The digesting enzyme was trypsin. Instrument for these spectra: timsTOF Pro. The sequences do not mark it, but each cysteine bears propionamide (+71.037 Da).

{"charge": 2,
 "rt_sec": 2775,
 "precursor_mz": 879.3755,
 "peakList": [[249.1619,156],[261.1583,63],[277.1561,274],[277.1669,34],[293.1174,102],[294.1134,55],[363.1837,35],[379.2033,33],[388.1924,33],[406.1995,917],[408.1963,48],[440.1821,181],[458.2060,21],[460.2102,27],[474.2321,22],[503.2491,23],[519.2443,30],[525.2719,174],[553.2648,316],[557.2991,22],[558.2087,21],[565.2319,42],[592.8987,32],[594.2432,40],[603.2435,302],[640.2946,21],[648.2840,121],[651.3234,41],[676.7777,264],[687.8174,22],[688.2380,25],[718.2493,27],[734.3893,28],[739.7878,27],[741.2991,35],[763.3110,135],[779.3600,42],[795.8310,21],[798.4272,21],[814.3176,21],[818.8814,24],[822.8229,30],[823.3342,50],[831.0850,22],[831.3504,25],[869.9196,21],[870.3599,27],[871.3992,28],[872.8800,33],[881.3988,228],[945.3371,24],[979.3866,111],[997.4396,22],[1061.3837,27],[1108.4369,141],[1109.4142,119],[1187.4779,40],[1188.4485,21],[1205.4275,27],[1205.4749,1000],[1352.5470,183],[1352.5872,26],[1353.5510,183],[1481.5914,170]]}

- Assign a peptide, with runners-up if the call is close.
  1. IYEFPETDDEEENK (confident)

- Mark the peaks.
  y10: 1205.4749
b3: 406.1995
b4: 553.2648
y10++: 603.2435
b2: 277.1561
y11++: 676.7777
y11 13C: 1353.5510
y11: 1352.5470
internal YEF: 440.1821
a4: 525.2719
y12: 1481.5914
a2: 249.1619
y9: 1108.4369
y6: 763.3110
y5: 648.2840
y8: 979.3866
y2: 261.1583
b6: 779.3600
y10-H2O: 1187.4779
y10-H2O++: 594.2432
y12++: 741.2991
y13++: 822.8229
y4: 519.2443
prec-H2O++: 870.3599
y13-NH3++: 814.3176
y10-NH3: 1188.4485